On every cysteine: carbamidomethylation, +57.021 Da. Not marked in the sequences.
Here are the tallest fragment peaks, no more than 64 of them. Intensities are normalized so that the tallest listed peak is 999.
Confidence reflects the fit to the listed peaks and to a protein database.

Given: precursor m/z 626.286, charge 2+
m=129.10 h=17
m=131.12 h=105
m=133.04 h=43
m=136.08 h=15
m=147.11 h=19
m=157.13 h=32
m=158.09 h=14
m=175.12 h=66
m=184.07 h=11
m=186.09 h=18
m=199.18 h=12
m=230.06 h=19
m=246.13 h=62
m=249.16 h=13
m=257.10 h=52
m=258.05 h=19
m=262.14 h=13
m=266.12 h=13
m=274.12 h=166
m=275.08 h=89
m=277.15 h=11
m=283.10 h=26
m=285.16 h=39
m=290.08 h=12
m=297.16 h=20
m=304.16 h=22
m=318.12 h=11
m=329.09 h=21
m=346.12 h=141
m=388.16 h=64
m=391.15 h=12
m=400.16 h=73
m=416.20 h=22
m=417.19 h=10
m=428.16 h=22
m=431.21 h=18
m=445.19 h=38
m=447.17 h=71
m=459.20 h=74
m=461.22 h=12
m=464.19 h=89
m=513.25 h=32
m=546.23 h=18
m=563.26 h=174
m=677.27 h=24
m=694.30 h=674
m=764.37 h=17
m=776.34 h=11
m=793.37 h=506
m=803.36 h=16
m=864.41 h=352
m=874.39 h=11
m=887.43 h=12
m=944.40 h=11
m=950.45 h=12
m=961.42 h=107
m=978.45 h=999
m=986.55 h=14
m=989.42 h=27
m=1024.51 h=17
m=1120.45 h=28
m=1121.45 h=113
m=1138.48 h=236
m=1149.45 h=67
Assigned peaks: 175.12 y1 +R, 304.16 y2 +E, 464.19 y3 +C, 563.26 y4 +V, 694.30 y5 +M, 793.37 y6 +V, 864.41 y7 +A, 978.45 y8 +N, 1138.48 y9 +C, 274.12 b2 +IC, 388.16 b3 +N, 459.20 b4 +A, 158.09 y1-NH3, 447.17 y3-NH3, 546.23 y4-NH3, 677.27 y5-NH3, 776.34 y6-NH3, 961.42 y8-NH3, 1121.45 y9-NH3, 246.13 a2, 431.21 a4, 186.09 internal-NA, 275.08 internal-CN, 285.16 internal-NAV, 290.08 internal-CE, 346.12 internal-CNA, 391.15 internal-MVC, 416.20 internal-NAVM, 445.19 internal-CNAV, 133.04 Imm-C(cam)
Matches:
* ICNAVMVCER: 0.99
PTMs: only the fixed ones
Molecular formula: C49H86N16O16S3
Calculated mass: 1250.5570 Da
Intensity explained: 84%
Bonds covered: 9 of 9
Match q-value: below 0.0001
Protein: Succinate--CoA ligase [ADP-forming] subunit beta, mitochondrial (g.22201, A0A1B6FSU6)
Order taken from the database: none

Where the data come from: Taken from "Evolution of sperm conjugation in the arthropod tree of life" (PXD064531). Digested with trypsin. The instrument was Orbitrap Fusion Lumos.